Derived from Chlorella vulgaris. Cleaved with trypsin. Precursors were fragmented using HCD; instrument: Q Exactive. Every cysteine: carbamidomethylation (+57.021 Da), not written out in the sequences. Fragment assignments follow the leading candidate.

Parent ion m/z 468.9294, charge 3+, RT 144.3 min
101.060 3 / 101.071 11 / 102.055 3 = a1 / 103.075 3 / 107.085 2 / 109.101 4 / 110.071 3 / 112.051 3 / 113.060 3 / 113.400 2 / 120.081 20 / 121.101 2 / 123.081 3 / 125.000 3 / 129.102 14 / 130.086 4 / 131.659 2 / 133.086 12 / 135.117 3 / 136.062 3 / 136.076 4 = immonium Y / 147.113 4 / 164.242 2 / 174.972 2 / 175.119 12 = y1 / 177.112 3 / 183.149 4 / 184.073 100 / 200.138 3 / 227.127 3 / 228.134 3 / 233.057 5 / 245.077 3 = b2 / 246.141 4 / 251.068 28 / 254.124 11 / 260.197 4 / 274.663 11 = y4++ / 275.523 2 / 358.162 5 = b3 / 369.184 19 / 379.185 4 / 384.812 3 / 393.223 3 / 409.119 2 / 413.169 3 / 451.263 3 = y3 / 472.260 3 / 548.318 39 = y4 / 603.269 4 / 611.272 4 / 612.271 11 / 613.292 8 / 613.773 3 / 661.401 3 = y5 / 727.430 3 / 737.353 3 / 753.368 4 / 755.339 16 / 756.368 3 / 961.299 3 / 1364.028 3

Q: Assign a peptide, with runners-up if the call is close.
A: EDLLSSVLPLYR - near certain, 98%

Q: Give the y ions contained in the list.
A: y1, y3, y4 and y5.

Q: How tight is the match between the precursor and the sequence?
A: From the calculated m/z, 468.9293, an error of +0.2 ppm follows.